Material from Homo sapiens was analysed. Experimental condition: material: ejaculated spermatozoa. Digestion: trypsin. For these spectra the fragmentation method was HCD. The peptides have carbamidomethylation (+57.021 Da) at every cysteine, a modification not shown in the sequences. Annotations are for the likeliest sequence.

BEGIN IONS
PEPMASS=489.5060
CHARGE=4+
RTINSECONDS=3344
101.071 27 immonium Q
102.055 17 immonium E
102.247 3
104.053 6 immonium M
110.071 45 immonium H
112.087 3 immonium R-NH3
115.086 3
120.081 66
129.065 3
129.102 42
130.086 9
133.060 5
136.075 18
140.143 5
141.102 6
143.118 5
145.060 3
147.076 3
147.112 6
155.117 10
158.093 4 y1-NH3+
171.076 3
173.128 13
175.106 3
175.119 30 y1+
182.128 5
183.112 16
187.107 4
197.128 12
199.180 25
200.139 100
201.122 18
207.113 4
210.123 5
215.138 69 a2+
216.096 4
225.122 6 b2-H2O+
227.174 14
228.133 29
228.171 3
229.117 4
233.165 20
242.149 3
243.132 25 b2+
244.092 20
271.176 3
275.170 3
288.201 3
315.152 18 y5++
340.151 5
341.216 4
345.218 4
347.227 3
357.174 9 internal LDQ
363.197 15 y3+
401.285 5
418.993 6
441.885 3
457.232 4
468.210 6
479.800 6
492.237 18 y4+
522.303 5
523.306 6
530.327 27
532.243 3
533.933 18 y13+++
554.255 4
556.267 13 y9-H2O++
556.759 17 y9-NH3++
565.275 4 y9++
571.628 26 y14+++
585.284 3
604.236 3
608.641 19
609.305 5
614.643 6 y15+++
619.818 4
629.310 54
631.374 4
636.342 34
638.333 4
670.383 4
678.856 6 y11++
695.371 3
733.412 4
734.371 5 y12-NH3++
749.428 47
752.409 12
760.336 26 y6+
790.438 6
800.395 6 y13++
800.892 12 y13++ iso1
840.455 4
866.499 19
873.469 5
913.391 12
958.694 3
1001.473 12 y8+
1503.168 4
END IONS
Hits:
- IELDQVKQQLMHETSR (very strong)
PTMs: none | Calculated monoisotopic mass: 1953.9942 Da | Precursor error: +0.3 ppm | Bond coverage: 11 of 15 | Organism: Homo sapiens | Measured neutral mass: 1953.995 Da | Order not fixed by the main ion series: D4-Q5, V6-K7, Q9-L10, T14-S15